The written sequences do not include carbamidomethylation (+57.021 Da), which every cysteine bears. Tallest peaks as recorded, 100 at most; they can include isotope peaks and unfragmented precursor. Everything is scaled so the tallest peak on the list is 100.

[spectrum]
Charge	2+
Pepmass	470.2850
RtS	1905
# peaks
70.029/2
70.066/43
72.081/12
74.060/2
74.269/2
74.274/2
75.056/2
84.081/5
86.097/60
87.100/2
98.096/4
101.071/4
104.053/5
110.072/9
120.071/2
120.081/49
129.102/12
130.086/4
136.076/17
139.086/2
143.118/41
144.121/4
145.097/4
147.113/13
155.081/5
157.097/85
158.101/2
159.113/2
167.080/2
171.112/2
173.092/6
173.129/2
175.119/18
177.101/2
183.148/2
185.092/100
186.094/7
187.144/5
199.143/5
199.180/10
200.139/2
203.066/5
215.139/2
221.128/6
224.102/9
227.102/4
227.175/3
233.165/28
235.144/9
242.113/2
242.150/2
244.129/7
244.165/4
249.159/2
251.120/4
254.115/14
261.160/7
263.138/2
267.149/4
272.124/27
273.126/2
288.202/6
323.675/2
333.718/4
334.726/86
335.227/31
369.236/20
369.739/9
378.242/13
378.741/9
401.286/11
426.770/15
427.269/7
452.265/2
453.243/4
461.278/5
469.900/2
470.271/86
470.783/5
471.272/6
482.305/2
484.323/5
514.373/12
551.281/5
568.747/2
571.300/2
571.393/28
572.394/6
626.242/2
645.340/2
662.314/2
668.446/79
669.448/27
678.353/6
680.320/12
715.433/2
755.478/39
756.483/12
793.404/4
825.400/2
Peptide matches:
1. SPSPGLILR, 99%
Calculated monoisotopic mass: 938.5549 Da; Precursor mass error: +0.6 ppm; Matched intensity: 68%; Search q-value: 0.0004; Protein match: Uncharacterized protein (PSYICH_LOCUS4752, A0A9P0CTI7); Location: 321-329; Protein's organism: Psylliodes chrysocephalus; Neutral mass: 938.555 Da
Peak identities: 70.066 immonium P, 86.097 immonium L/I, 87.100 immonium L/I 13C, 143.118 internal GL-CO, 144.121 internal GL-CO 13C, 155.081 internal PG, 157.097 a2+, 158.101 a2+ 13C, 167.080 b2-H2O+, 171.112 internal GL, 175.119 y1+, 185.092 b2+, 186.094 b2+ 13C, 199.180 internal LI-CO, 224.102 internal SPG-H2O, 227.175 internal LI, 242.113 internal SPG, 244.129 a3+, 254.115 b3-H2O+, 272.124 b3+, 273.126 b3+ 13C, 288.202 y2+, 334.726 y6++, 335.227 y6++ 13C, 369.236 y7-H2O++, 369.739 y7-H2O++ 13C, 378.242 y7++, 378.741 y7++ 13C, 401.286 y3+, 426.770 y8++, 427.269 y8++ 13C, 461.278 p-H2O++, 514.373 y4+, 571.393 y5+, 572.394 y5+ 13C, 668.446 y6+, 669.448 y6+ 13C, 755.478 y7+, 756.483 y7+ 13C

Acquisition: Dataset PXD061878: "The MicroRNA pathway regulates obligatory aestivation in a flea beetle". The analysed material came from Psylliodes chrysocephalus. Sample conditions: material: whole body, adult females (pool of 4). Enzyme: trypsin. Measured on Q Exactive (HCD).